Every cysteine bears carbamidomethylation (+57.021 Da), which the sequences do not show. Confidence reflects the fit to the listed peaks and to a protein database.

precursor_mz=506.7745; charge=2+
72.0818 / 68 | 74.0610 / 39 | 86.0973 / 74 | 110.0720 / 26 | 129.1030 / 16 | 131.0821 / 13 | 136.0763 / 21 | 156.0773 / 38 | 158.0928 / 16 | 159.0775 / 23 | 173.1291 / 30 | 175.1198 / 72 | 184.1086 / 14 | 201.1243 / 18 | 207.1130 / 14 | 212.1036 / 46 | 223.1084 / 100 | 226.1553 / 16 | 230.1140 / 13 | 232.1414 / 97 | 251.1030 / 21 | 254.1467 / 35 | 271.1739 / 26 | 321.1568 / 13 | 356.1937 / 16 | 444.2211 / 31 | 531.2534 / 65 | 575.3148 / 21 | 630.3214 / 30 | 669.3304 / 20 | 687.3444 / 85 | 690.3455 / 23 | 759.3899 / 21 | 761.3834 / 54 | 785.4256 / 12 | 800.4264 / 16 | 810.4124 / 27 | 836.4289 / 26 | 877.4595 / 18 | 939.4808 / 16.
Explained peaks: none
Leading candidate: no peptide assigned
Observed mass: 1011.534 Da

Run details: Organism: Streptomyces rimosus subsp. rimosus. Conditions of this sample: material: cells. Cleaved with trypsin. The experiment used Q Exactive HF as its mass spectrometer. Fragment peaks have been charge-reduced to 1+ wherever their charge could be determined.